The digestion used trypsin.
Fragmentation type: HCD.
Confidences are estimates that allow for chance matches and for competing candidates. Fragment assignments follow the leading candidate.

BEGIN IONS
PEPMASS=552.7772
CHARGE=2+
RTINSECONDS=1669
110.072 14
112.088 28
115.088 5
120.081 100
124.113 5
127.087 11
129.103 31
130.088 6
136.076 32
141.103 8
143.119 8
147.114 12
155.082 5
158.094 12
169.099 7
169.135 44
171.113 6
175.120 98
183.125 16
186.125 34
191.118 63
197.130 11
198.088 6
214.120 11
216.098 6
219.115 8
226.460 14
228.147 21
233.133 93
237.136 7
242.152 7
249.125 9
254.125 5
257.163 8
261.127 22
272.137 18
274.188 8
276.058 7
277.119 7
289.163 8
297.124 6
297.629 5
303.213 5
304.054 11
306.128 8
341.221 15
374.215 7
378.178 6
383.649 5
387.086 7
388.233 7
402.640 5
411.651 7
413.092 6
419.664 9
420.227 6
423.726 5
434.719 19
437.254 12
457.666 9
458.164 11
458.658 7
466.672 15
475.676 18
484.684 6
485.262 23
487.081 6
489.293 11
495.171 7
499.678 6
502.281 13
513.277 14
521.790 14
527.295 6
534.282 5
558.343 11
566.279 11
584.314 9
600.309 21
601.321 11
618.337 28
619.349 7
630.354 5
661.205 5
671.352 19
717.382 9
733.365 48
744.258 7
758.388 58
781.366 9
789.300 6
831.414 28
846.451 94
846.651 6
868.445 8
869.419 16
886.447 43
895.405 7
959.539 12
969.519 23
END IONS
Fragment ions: 175.12: y1 +R, 274.19: y2 +V, 437.25: y3 +Y, 600.31: y4 +Y, 671.35: y5 +A, 758.39: y6 +S, 886.45: y7 +Q, 219.12: b2 +AF, 158.09: y1-NH3, 257.16: y2-NH3, 420.23: y3-NH3, 868.45: y7-H2O, 869.42: y7-NH3, 434.72: y7-H2O(2+), 191.12: a2, 112.09: R-NH3 immonium, 120.08: F immonium, 136.08: Y immonium
What it could be:
1. AFQSAYYVR | 99%
Modified residues: none
Precursor error: -0.1 ppm
Explained intensity: 34%
Precursor neutral mass: 1103.540 Da